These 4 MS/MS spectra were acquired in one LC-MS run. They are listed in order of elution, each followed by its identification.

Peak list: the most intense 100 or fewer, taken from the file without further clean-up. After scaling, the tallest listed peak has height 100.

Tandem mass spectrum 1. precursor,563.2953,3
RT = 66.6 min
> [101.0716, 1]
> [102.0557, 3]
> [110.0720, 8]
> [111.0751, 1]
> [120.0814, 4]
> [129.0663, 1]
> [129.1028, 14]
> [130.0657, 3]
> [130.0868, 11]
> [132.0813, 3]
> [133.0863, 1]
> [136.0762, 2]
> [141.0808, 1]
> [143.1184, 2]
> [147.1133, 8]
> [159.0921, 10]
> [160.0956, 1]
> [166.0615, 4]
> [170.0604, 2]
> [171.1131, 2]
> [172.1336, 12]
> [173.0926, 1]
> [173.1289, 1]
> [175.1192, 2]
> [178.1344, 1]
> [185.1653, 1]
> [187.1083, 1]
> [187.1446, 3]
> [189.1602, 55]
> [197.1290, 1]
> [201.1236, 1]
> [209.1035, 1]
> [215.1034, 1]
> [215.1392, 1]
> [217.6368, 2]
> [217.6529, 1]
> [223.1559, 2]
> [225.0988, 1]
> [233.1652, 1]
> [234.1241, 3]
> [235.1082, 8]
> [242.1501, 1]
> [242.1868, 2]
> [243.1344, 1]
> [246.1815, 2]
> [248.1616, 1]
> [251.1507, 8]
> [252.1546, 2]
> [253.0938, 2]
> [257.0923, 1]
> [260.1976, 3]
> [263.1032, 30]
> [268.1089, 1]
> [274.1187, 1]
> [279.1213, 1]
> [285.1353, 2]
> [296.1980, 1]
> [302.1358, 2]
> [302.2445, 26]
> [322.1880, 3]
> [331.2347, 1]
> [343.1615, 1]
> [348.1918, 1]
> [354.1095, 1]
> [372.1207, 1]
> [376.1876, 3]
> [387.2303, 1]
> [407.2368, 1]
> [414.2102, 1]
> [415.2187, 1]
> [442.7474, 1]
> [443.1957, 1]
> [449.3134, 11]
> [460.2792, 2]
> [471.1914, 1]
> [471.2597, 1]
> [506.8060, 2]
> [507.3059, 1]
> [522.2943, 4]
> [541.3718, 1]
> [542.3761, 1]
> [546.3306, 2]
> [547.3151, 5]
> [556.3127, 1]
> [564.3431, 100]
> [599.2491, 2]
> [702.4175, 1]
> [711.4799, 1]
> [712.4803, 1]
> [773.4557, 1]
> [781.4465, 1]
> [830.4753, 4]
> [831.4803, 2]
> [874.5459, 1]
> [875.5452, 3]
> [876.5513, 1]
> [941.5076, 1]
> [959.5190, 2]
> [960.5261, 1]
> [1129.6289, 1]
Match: WSDVAGLEGAK(gg)EALK
Confidence: good
Chemical formula: C74H118N20O25
Monoisotopic mass: 1686.8577 Da
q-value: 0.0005
From protein: Vacuolar protein sorting-associated protein 4B (VPS4B, O75351)
Taxon: Homo sapiens
Annotation:
| m/z | ion |
|---|---|
| 129.1028 | y1-H2O |
| 130.0868 | y1-NH3 |
| 159.0921 | imm. W |
| 147.1133 | y1 |
| 830.4753 | y7 |
| 102.0557 | imm. E |
| 260.1976 | y2 |
| 831.4803 | y7 13C |
| 242.1868 | y2-H2O |
| 959.5190 | y8 |
| 460.2792 | y4 |
| 331.2347 | y3 |
| 702.4175 | y5 |
| 960.5261 | y8 13C |
| 773.4557 | y6 |
| 160.0956 | imm. W 13C |
| 941.5076 | y8-H2O |
| 1129.6289 | y10 |
| 471.2597 | y8-H2O(2+) |
| 387.2303 | y6(2+) |
| 556.3127 | y10-H2O(2+) |
| 274.1187 | b2 |

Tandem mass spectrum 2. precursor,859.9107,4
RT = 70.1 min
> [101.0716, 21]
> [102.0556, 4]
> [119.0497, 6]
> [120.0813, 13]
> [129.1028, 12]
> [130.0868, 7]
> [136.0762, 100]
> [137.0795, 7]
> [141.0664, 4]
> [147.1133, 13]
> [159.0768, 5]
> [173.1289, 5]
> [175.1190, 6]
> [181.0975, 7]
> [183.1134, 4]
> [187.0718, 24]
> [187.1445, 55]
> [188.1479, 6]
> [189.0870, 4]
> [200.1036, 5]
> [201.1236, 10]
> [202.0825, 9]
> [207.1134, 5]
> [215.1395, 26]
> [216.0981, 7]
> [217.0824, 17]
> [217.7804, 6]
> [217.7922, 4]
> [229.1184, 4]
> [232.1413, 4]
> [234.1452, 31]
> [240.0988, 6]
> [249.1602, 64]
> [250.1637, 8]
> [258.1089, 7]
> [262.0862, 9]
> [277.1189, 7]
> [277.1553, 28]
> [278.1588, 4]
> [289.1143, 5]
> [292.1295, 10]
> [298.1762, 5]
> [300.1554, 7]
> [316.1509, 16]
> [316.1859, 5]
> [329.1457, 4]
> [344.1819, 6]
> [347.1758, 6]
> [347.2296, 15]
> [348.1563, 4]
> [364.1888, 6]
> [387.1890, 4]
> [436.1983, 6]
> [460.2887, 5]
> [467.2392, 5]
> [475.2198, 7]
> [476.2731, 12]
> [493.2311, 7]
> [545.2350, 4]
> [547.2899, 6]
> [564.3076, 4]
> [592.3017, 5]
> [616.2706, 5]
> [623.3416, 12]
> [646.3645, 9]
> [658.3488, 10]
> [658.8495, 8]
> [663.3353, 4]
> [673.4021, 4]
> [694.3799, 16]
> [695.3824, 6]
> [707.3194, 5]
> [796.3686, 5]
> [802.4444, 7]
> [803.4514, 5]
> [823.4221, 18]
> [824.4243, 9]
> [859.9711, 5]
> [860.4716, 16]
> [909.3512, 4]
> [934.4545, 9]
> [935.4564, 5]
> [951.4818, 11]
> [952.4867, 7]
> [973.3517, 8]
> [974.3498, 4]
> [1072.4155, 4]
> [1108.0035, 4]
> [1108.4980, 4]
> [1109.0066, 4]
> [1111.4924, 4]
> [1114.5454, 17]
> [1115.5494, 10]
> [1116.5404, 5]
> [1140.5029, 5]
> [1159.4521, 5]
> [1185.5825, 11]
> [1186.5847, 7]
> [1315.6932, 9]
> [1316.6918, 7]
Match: YLSEVASGDNK(gg)QTTVSNSQQAYQEAFEISK
Confidence: firm
Chemical formula: C146H226N40O56
Monoisotopic mass: 3435.6066 Da
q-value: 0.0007
From protein: 14-3-3 protein beta/alpha (YWHAB, P31946)
Taxon: Homo sapiens
Annotation:
| m/z | ion |
|---|---|
| 136.0762 | imm. Y |
| 249.1602 | a2 |
| 234.1452 | y2 |
| 277.1553 | b2 |
| 101.0716 | imm. Q |
| 823.4221 | y7 |
| 217.0824 | int SE |
| 1114.5454 | y9 |
| 316.1509 | int SEV |
| 694.3799 | y6 |
| 347.2296 | y3 |
| 120.0813 | imm. F |
| 147.1133 | y1 |
| 129.1028 | y1-H2O |
| 623.3416 | y5 |
| 476.2731 | y4 |
| 951.4818 | y8 |
| 1185.5825 | y10 |
| 1115.5494 | y9 13C |
| 201.1236 | int LS |
| 292.1295 | int YQ |
| 824.4243 | y7 13C |
| 202.0825 | int SN |
| 934.4545 | y8-NH3 |
| 250.1637 | a2 13C |
| 952.4867 | y8 13C |
| 277.1189 | int FE |
| 216.0981 | int SQ |
| 493.2311 | b4 |
| 300.1554 | int EVA |
| 475.2198 | b4-H2O |
| 258.1089 | int QE |
| 1186.5847 | y10 13C |
| 130.0868 | y1-NH3 |
| 137.0795 | imm. Y 13C |
| 364.1888 | b3 |
| 695.3824 | y6 13C |
| 240.0988 | int QE-H2O |
| 159.0768 | int AS |
| 592.3017 | b5 |
| 173.1289 | int LS-CO |
| 467.2392 | y8-H2O(2+) |
| 200.1036 | int QA |
| 935.4564 | y8-NH3 13C |
| 289.1143 | int SNS |
| 796.3686 | b14-NH3(2+) |
| 229.1184 | int EV |
| 348.1563 | int EAF |
| 329.1457 | int QEA |
| 387.1890 | int SEVA |
| 663.3353 | b6 |
| 278.1588 | b2 13C |
| 141.0664 | int AS-H2O |
| 102.0556 | imm. E |
| 189.0870 | int SE-CO |
| 183.1134 | int LS-H2O |
| 564.3076 | a5 |

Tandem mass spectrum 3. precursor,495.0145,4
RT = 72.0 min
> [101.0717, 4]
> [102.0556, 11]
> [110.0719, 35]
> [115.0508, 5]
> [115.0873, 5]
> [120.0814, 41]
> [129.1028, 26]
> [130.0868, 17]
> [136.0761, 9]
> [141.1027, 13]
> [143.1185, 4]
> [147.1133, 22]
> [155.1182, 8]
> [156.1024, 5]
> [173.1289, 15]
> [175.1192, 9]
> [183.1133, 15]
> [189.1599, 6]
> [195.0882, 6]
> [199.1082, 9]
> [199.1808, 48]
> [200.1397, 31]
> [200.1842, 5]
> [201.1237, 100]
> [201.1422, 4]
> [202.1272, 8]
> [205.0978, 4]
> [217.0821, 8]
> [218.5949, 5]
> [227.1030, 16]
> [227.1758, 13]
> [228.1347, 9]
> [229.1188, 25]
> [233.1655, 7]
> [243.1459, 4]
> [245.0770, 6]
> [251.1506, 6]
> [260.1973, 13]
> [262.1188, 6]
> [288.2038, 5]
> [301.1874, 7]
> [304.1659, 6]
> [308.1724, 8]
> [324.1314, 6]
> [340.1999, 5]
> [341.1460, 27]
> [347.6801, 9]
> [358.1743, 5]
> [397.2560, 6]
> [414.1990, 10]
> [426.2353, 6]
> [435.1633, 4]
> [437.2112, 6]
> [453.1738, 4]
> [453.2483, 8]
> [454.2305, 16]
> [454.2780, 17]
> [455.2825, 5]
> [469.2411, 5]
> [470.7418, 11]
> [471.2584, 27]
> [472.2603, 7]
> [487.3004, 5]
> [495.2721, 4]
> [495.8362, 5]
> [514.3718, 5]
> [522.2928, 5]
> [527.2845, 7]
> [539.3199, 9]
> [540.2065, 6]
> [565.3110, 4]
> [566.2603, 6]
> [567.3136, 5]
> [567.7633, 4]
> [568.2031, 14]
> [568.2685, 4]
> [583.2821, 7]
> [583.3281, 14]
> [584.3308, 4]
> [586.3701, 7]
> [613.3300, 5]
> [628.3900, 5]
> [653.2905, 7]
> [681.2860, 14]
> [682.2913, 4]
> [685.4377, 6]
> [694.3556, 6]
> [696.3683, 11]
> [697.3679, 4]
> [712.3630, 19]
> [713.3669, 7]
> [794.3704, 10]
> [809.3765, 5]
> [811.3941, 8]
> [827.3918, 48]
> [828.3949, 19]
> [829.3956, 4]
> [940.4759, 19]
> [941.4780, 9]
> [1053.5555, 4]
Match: DLK(gg)PENILLDEEGHIK
Confidence: firm
Chemical formula: C86H141N23O30
Monoisotopic mass: 1976.0215 Da
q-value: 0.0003
Annotation:
| m/z | ion |
|---|---|
| 201.1237 | a2 |
| 199.1808 | int IL-CO |
| 827.3918 | y7 |
| 110.0719 | imm. H |
| 200.1397 | int NI-CO |
| 471.2584 | b3 |
| 341.1460 | int PEN |
| 129.1028 | y1-H2O |
| 229.1188 | b2 |
| 147.1133 | y1 |
| 712.3630 | y6 |
| 828.3949 | y7 13C |
| 940.4759 | y8 |
| 130.0868 | y1-NH3 |
| 454.2780 | y4 |
| 227.1030 | int PE |
| 454.2305 | b3-NH3 |
| 260.1973 | y2 |
| 227.1758 | int IL |
| 470.7418 | y8(2+) |
| 102.0556 | imm. E |
| 696.3683 | y12-H2O(2+) |
| 414.1990 | y7(2+) |
| 794.3704 | b6-NH3 |
| 941.4780 | y8 13C |
| 199.1082 | int PE-CO |
| 228.1347 | int NI |
| 347.6801 | y6-H2O(2+) |
| 308.1724 | int GHI |
| 202.1272 | a2 13C |
| 453.2483 | b3-H2O |
| 811.3941 | b6 |
| 217.0821 | int DE-CO |
| 713.3669 | y6 13C |
| 583.2821 | int K(gg)PEN |
| 472.2603 | b3 13C |
| 527.2845 | y9(2+) |
| 195.0882 | int GH |
| 251.1506 | int HI |
| 397.2560 | y3 |
| 245.0770 | int DE |
| 324.1314 | int EGH |
| 694.3556 | y6-H2O |
| 455.2825 | y4 13C |
| 340.1999 | int K(gg)P |
| 809.3765 | y7-H2O |
| 469.2411 | int K(gg)PE |
| 200.1842 | int IL-CO 13C |
| 567.3136 | b9-NH3(2+) |
| 1053.5555 | y9 |
| 201.1422 | int NI-CO 13C |
| 453.1738 | int EEGH |
| 565.3110 | y5-H2O |
| 829.3956 | y7 13C2 |

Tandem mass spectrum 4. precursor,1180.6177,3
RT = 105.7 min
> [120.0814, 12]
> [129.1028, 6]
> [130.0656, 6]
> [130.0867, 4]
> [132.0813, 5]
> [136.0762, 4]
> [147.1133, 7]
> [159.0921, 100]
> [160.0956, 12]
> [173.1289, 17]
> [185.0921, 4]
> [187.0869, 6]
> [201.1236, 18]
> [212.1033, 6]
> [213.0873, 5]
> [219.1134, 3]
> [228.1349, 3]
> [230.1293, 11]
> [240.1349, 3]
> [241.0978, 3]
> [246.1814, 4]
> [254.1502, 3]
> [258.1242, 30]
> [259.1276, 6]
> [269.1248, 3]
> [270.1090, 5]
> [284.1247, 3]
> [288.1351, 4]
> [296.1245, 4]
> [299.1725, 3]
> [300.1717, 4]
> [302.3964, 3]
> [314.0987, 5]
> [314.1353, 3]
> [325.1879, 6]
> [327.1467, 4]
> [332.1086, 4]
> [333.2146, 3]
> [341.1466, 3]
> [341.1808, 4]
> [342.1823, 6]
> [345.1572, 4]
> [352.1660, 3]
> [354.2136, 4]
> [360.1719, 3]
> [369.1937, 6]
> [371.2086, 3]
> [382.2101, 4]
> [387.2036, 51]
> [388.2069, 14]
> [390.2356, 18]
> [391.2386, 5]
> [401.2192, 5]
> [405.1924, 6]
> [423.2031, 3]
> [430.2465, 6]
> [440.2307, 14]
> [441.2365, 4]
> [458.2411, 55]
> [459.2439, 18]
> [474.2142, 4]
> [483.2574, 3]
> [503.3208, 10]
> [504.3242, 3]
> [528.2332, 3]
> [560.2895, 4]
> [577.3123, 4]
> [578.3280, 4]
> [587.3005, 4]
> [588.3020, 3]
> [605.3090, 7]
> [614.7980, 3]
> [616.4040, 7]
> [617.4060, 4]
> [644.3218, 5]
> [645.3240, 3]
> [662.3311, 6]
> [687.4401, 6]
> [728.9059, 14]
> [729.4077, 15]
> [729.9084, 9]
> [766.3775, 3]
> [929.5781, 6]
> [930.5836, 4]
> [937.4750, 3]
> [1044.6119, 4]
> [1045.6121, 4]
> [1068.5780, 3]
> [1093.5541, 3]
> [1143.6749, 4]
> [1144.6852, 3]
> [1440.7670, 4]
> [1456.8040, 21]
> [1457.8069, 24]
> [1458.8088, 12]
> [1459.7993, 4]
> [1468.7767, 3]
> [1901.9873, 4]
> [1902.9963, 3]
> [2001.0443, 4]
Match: SIWAFGPDATGPNILVDDTLPSEVDK(gg)ALLGSVK
Confidence: firm
Chemical formula: C159H251N39O52
Monoisotopic mass: 3538.8195 Da
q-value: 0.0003
From protein: 116 kDa U5 small nuclear ribonucleoprotein component (EFTUD2, Q15029)
Taxon: Homo sapiens
Annotation:
| m/z | ion |
|---|---|
| 159.0921 | imm. W |
| 458.2411 | b4 |
| 387.2036 | b3 |
| 258.1242 | int WA |
| 1457.8069 | y13 13C |
| 1456.8040 | y13 |
| 459.2439 | b4 13C |
| 201.1236 | b2 |
| 390.2356 | y4 |
| 173.1289 | a2 |
| 729.4077 | y13(2+) 13C |
| 388.2069 | b3 13C |
| 440.2307 | b4-H2O |
| 728.9059 | y13(2+) |
| 160.0956 | imm. W 13C |
| 120.0814 | imm. F |
| 1458.8088 | y13 13C2 |
| 230.1293 | int WA-CO |
| 503.3208 | y5 |
| 729.9084 | y13(2+) 13C2 |
| 616.4040 | y6 |
| 605.3090 | b5 |
| 147.1133 | y1 |
| 212.1033 | int PN |
| 129.1028 | y1-H2O |
| 929.5781 | y8 |
| 687.4401 | y7 |
| 662.3311 | b6 |
| 405.1924 | int WAF |
| 430.2465 | a4 |
| 259.1276 | int WA 13C |
| 369.1937 | b3-H2O |
| 325.1879 | int PNI |
| 644.3218 | b6-H2O |
| 213.0873 | int PD |
| 391.2386 | y4 13C |
| 314.0987 | int DDT-H2O |
| 270.1090 | int GPD |
| 587.3005 | b5-H2O |
| 1044.6119 | y9 |
| 382.2101 | int GPNI |
| 441.2365 | b4-H2O 13C |
| 246.1814 | y2 |
| 1143.6749 | y10 |
| 300.1717 | int IW |
| 296.1245 | int PSE-H2O |
| 617.4060 | y6 13C |
| 332.1086 | int DDT |
| 185.0921 | int PS |
| 1045.6121 | y9 13C |
| 130.0867 | y1-NH3 |
| 930.5836 | y8 13C |
| 577.3123 | a5 |
| 314.1353 | int PSE |
| 284.1247 | int PDA |
| 333.2146 | y3 |
| 371.2086 | int IWA |
| 504.3242 | y5 13C |
| 228.1349 | int NI |
| 269.1248 | int GPN |
| 219.1134 | int AF |
| 645.3240 | b6-H2O 13C |
| 588.3020 | b5-H2O 13C |
| 341.1466 | int GPDA |
| 528.2332 | int PSEVD |
| 1144.6852 | y10 13C |

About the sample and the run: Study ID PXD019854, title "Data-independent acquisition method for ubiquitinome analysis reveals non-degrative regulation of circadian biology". Species sampled: Homo sapiens. Conditions of this sample: strain: U2OS; material: cells; treatment: MG132 (proteasome inhibitor); dose: 10 µM; time: 4 h; medium: DMEM with 10% fetal bovine serum; extract: diGly (K-ε-GG) antibody enrichment; fraction: pool P2. Proteins were cut into peptides with trypsin. Precursors were fragmented using HCD; instrument: Q Exactive.